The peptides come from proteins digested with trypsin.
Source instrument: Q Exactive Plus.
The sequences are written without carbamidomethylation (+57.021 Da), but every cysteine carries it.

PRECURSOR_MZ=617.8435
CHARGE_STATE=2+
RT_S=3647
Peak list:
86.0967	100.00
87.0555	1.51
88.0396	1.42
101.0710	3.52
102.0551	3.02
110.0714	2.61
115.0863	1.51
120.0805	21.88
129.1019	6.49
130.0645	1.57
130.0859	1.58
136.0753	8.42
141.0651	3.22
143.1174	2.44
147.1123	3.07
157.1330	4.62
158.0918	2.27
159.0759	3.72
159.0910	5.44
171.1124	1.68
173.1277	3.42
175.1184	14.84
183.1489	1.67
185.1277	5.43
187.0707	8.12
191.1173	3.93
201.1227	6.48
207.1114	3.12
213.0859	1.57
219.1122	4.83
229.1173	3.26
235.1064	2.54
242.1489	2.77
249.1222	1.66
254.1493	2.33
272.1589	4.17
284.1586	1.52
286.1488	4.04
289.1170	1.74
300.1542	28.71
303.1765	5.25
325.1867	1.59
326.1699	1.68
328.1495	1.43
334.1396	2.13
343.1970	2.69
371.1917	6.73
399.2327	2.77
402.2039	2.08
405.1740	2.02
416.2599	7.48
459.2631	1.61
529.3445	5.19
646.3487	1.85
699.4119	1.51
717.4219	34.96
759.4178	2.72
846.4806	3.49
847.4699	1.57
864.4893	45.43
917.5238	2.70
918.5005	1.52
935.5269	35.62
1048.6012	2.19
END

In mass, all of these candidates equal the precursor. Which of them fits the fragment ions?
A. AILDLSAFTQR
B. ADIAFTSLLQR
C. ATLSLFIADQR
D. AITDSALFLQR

B, namely ADIAFTSLLQR. Matched b and y ions stand at 3 for A, 11 for B, 2 for C and 4 for D.

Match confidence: 0.99
What each peak is: [(175.1184, "y1"), (303.1765, "y2"), (416.2599, "y3"), (529.3445, "y4"), (717.4219, "y6"), (864.4893, "y7"), (935.5269, "y8"), (1048.6012, "y9"), (187.0707, "b2"), (300.1542, "b3"), (371.1917, "b4"), (158.0918, "y1-NH3"), (286.1488, "y2-NH3"), (399.2327, "y3-NH3"), (699.4119, "y6-H2O"), (846.4806, "y7-H2O"), (847.4699, "y7-NH3"), (917.5238, "y8-H2O"), (918.5005, "y8-NH3"), (459.2631, "y8-H2O++"), (159.0759, "a2"), (272.1589, "a3"), (343.1970, "a4"), (157.1330, "internal-IA-CO"), (173.1277, "internal-SL-CO"), (185.1277, "internal-IA"), (191.1173, "internal-AF-CO"), (201.1227, "internal-SL"), (219.1122, "internal-AF"), (229.1173, "internal-DI"), (242.1489, "internal-LQ"), (249.1222, "internal-FT"), (86.0967, "immonium L/I"), (88.0396, "immonium D"), (101.0710, "immonium Q"), (120.0805, "immonium F")]